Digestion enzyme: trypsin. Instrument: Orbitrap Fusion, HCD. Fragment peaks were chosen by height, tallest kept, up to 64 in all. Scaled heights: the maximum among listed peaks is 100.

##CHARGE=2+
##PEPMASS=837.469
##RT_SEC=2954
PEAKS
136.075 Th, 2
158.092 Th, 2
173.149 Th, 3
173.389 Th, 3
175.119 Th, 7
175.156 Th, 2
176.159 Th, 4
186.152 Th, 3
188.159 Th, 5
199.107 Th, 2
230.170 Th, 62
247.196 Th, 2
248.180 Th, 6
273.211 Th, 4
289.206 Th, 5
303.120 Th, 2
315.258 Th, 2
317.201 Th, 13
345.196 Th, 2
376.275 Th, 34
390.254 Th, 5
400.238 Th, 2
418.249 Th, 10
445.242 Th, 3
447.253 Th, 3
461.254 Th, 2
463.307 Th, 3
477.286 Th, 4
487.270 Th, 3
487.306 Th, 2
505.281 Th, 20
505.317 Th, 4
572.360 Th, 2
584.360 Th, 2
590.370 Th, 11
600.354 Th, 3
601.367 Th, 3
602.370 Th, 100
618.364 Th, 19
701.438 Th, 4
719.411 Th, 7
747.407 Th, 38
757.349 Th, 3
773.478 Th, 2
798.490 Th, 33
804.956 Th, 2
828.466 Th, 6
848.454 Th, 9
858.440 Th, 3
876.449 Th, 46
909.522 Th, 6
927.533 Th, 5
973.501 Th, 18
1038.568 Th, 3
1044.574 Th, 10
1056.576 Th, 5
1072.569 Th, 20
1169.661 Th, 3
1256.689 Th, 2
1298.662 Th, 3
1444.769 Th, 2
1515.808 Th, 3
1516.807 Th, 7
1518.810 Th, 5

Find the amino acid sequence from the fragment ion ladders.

The precursor is at m/z 837.469, its charge is 2+, and its neutral mass is 1672.923 Da.

We read the y series from the C-terminus, starting from water plus a proton (19.018):
y1 376.275: +357.257 = K(+229.16)
y2 505.317: +129.042 = E
y3 602.370: +97.053 = P
y4 701.438: +99.068 = V
y5 798.490: +97.052 = P
y6 927.533: +129.043 = E
y7 1056.576: +129.043 = E
y8 1169.661: +113.085 = L/I
y9 1256.689: +87.028 = S
MH+ exceeds the last y ion by 417.24, corresponding to maybe G + M, or S + T, after taking off the terminal +229.16; order not shown

Here is the b series, read from the N-terminus and starting from a proton (1.007):
b1 317.201: +316.194 = S with the terminal +229.16
b2 418.249: +101.048 = T
b3 505.281: +87.032 = S
b4 618.364: +113.083 = L/I
b5 747.407: +129.043 = E
b6 876.449: +129.042 = E
b7 973.501: +97.052 = P
b8 1072.569: +99.068 = V
b10 1298.662: +226.093 = maybe E + P; order not shown
Subtract the last b ion from the whole peptide (MH+, less water): 357.26 = K(+229.16)

With a calculated mass of 1672.929 Da, [TMT6plex]-STSLEEPVPEK[TMT6plex] is the matched peptide. The steps do not tell L from I, so the letters chosen there are not shown by the ladders.

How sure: very high
Marked peaks:
376.275,y1+
505.317,y2+
602.370,y3+
701.438,y4+
798.490,y5+
927.533,y6+
1056.576,y7+
1169.661,y8+
1256.689,y9+
317.201,b1+
418.249,b2+
505.281,b3+
618.364,b4+
747.407,b5+
876.449,b6+
973.501,b7+
1072.569,b8+
1298.662,b10+
487.306,y2-H2O+
584.360,y3-H2O+
909.522,y6-H2O+
1038.568,y7-H2O+
400.238,b2-H2O+
487.270,b3-H2O+
600.354,b4-H2O+
858.440,b6-H2O+
289.206,a1+
390.254,a2+
477.286,a3+
590.370,a4+
719.411,a5+
848.454,a6+
1044.574,a8+
828.466,p-H2O++
230.170,tag ion